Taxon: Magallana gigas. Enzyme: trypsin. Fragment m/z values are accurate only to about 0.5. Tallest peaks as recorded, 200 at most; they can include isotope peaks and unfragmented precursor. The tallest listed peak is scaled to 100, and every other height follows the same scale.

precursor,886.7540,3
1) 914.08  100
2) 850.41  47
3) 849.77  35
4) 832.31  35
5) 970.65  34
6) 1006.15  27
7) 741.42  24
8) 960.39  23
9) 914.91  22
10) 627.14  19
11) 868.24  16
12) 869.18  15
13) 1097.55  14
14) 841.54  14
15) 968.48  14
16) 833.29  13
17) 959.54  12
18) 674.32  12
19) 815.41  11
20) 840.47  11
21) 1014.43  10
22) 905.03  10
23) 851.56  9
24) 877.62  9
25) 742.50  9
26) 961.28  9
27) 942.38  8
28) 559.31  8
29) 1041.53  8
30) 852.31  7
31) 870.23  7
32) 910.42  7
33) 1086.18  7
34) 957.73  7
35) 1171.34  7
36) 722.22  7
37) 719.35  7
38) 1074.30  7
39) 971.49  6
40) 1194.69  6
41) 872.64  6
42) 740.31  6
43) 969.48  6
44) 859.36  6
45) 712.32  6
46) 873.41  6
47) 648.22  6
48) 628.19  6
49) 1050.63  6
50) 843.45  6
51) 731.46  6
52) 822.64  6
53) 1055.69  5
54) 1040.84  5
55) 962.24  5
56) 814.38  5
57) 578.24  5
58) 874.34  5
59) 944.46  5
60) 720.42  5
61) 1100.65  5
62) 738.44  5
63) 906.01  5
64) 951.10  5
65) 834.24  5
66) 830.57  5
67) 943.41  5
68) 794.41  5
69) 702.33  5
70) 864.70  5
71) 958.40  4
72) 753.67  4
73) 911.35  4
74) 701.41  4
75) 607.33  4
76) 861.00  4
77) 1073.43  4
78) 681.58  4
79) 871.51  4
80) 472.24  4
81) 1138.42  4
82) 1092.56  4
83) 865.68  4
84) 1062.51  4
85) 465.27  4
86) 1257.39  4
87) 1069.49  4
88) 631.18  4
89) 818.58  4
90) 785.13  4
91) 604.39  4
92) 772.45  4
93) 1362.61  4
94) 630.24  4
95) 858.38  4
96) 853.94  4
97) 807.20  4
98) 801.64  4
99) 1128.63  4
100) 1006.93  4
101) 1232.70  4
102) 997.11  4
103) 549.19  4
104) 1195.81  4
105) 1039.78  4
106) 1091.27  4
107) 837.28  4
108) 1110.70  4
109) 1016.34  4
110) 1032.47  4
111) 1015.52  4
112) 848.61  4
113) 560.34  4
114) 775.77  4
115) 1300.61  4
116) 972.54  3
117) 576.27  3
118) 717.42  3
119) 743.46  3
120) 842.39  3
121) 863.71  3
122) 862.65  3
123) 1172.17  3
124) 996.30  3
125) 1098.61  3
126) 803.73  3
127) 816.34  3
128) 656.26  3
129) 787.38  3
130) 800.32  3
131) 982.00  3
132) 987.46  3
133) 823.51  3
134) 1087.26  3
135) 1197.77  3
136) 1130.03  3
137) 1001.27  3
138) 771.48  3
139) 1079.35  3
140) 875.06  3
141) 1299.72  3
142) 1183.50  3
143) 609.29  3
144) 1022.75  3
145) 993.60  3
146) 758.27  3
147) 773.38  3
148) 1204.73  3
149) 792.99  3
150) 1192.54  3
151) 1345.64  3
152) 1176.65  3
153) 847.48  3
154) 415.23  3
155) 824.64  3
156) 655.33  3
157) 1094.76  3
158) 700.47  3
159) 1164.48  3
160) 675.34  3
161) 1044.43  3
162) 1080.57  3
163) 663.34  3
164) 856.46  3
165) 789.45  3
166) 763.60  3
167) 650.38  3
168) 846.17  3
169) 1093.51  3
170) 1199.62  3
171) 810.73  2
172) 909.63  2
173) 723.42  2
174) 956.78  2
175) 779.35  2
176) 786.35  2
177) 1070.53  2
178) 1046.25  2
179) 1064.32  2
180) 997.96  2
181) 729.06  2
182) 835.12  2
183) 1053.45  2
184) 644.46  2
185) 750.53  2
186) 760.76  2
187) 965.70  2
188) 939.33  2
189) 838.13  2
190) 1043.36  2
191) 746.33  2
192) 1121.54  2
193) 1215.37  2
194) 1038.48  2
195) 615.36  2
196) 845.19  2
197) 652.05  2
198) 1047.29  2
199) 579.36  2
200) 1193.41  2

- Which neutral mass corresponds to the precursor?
  Applying (m/z − 1.00728) × 3 yields 2657.240 Da.

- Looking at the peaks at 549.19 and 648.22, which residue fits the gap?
  With a residue mass of 99.07, valine (V) matches the gap of 99.03.

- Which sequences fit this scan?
  * DGFNDVAIGAPFENNEGAVYIFNGK (confidence 0.99)

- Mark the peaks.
  y4 465.27
y6 741.42
y7 840.47
y9 968.48
y10 1097.55
y15²⁺ 850.41
y17²⁺ 914.08
y18²⁺ 970.65
y19²⁺ 1006.15
b5 549.19
b6 648.22
b8 832.31
b10 960.39
b19²⁺ 959.54
y17-H2O²⁺ 905.03
b8-NH3 815.41
b10-H2O 942.38
y6 isotope 742.50
b8-NH3 isotope 816.34
b8 isotope 833.29
b10 isotope 961.28
y9 isotope 969.48
y10 isotope 1098.61

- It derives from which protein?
  Uncharacterized protein (A0A8W8M7A8), residues 1326 to 1350 (not unique: other genes encoding it, 1).

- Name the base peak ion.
  m/z 914.08 is y17²⁺: the last 17 residues (GAPFENNEGAVYIFNGK), charge 2+.

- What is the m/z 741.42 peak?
  m/z 741.42 = y6; the last 6 residues (YIFNGK), charge 1+.

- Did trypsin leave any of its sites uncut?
  None were missed.